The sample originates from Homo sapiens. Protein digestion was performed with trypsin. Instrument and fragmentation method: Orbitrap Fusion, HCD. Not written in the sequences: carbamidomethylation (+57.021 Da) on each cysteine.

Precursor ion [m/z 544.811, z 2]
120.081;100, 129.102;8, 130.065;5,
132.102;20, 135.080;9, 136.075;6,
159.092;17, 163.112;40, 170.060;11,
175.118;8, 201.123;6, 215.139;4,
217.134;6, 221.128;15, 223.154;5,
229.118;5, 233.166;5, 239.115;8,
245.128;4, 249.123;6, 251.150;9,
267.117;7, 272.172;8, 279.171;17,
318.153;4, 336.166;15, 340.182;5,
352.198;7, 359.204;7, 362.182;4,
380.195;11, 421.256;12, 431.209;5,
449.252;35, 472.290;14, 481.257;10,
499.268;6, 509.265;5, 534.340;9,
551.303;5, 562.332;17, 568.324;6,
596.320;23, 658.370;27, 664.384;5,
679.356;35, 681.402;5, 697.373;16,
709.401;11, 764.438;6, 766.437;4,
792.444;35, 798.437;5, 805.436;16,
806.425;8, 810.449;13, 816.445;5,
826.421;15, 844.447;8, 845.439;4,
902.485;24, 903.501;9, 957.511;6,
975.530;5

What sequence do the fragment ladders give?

Neutral precursor mass: 1087.607 Da, from m/z 544.811 at charge 2+.

The y ladder begins at 19.018 (water plus a proton) and is read from the C-terminus:
y1 132.102: +113.084 = L/I
y2 279.171: +147.069 = F
y? 975.530: +696.359 = residues left unassigned
Step from the final y ion to the whole peptide (MH+): 113.08 = L/I

b series, read from the N-terminus, starting from a proton (1.007):
b? 449.252: +448.245 = residues left unassigned
b? 562.332: +113.080 = L/I
b? 709.401: +147.069 = F
b? 810.449: +101.048 = T
b? 957.511: +147.062 = F
Last b ion to MH+ minus water: 113.09 = L/I

Across the two ladders, b 449.252 to the complement of y 975.530: 335.16 = residues left unassigned

Together the steps give L[335.16]LFTFL, with each open stretch written as its mass. Leu and Ile weigh the same, so both are written L.

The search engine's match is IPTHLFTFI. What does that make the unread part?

335.16 Da is PTH, whose residues add up to 335.159.
Total: 1087.607 Da calculated, 1087.607 Da from the precursor.

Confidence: firm, 99%
Peak assignments:
F immonium	120.081
y(1)	132.102
y(2)	279.171
PTH-H2O internal	318.153
PTH internal	336.166
THL internal	352.198
a(4)	421.256
b(4)	449.252
THLF internal	499.268
a(5)	534.340
b(5)	562.332
PTHLF internal	596.320
b(6)	709.401
b(7)-H2O	792.444
b(7)	810.449
b(8)	957.511
y(8)	975.530